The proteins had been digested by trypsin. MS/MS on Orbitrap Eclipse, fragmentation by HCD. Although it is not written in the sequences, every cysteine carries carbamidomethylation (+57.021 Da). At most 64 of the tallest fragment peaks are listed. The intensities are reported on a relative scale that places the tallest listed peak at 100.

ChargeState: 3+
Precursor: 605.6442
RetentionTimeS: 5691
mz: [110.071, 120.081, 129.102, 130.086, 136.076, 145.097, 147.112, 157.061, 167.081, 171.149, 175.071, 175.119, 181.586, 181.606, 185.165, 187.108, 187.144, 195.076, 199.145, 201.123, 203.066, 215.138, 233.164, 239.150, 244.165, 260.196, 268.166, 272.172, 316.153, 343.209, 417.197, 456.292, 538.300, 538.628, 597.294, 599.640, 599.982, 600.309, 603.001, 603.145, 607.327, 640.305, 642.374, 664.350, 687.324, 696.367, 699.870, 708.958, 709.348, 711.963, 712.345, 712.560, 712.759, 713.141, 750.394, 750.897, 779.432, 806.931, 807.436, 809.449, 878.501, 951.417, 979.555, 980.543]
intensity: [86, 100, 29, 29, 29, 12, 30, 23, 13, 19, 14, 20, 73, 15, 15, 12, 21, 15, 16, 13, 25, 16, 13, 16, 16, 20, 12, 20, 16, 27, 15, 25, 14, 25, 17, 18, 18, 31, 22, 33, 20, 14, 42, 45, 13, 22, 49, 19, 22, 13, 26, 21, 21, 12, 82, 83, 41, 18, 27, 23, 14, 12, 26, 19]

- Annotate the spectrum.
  {"175.119": "y1", "272.172": "y2", "343.209": "y3", "456.292": "y4", "642.374": "y5", "779.432": "y6", "878.501": "y7", "979.555": "y8", "607.327": "y10++", "664.350": "y11++", "699.870": "y12++", "750.394": "y13++", "806.931": "y14++", "203.066": "b2", "316.153": "b3", "417.197": "b4", "175.071": "a2", "599.640": "p-H2O+++", "187.144": "internal-IT-CO", "201.123": "internal-TV", "215.138": "internal-IT", "110.071": "imm H", "120.081": "imm F", "750.897": "y13++ M+1", "807.436": "y14++ M+1"}

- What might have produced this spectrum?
  SDITANSFTVHWIAPR
Probability: 99%
Close rivals: none in contention